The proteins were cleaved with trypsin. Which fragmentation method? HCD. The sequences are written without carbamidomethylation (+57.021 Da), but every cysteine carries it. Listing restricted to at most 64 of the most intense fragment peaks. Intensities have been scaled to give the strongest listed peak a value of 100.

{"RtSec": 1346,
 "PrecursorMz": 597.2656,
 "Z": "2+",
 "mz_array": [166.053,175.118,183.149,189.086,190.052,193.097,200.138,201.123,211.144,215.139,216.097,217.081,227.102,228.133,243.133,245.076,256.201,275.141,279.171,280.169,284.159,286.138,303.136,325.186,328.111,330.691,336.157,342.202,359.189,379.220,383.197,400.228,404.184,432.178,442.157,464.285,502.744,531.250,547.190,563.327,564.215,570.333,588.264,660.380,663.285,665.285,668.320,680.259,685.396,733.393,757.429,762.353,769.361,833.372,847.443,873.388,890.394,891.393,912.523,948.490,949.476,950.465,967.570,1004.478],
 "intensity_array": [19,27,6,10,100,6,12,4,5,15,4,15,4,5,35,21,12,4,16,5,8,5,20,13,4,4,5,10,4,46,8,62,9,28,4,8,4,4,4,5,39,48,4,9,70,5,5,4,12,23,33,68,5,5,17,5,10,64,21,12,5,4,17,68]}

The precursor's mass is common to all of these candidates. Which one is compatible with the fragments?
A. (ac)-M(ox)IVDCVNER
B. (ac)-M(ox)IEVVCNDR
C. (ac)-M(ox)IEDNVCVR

The peptide is (ac)-M(ox)IEVVCNDR (B).

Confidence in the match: confident
Annotation: 175.118 [y1 +R], 404.184 [y3 +ND], 564.215 [y4 +C], 663.285 [y5 +V], 762.353 [y6 +V], 891.393 [y7 +E], 1004.478 [y8 +I], 502.744 [y8 2+], 190.052 [b1 +(ac)-M(ox)], 303.136 [b2 +I], 432.178 [b3 +E], 531.250 [b4 +V], 547.190 [y4-NH3], 873.388 [y7-H2O], 275.141 [a2], 588.264 [parent-H2O 2+], 215.139 [IE-CO internal], 243.133 [IE internal], 342.202 [IEV internal]